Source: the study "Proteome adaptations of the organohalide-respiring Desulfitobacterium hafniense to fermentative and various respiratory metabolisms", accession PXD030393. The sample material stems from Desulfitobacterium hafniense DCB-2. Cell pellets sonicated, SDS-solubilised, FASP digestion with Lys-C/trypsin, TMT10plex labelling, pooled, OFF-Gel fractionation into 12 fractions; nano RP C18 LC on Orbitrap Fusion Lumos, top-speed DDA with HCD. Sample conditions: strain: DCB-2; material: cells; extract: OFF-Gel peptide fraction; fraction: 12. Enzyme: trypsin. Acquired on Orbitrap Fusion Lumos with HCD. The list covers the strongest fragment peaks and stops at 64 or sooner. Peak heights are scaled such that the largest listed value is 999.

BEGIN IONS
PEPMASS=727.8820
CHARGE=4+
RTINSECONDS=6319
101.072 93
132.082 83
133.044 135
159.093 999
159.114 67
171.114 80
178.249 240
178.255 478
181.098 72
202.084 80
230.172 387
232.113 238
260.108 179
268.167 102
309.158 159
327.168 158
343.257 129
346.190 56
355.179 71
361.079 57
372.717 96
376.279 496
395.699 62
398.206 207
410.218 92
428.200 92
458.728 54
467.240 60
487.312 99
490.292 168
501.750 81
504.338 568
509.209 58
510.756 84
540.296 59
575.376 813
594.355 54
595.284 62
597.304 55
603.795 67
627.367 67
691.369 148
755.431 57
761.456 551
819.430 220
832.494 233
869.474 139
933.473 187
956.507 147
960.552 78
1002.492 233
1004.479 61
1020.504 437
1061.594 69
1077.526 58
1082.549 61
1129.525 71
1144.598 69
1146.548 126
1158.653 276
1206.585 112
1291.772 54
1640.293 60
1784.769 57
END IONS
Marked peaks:
ion	m/z
y1 +K(tmt)	376.279
y2 +Q	504.338
y3 +A	575.376
y4 +W	761.456
y5 +A	832.494
y6 +Q	960.552
y7 +T	1061.594
y8 +P	1158.653
b1 +(tmt)-L	343.257
b2 +M(ox)	490.292
b4 +SN	691.369
b5 +Q	819.430
b6 +N	933.473
b7 +S	1020.504
b8 +W	1206.585
y2-NH3	487.312
y4-NH3++	372.717
b4-CH4SO	627.367
b5-CH4SO	755.431
b6-CH4SO	869.474
b7-CH4SO	956.507
b7-H2O	1002.492
int(SN)	202.084
int(C(cam)V-CO)	232.113
int(C(cam)V)	260.108
int(PTQ-H2O)	309.158
int(PTQ)	327.168
int(PTQA)	398.206
Imm-Q	101.072
Imm-C(cam)	133.044
Imm-W	159.093
tag ion	230.172
Best match: (tmt)-LM(ox)SNQNSWC(cam)VVSVPTQAWAQK(tmt) 0.99
Formula: C122[13C]8H204N32[15N]2O37S2
Explained intensity: 74%
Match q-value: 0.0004
Source protein: Peptidase M29 aminopeptidase II (Dhaf_2902, B8FYK2)
Protein's organism: Desulfitobacterium hafniense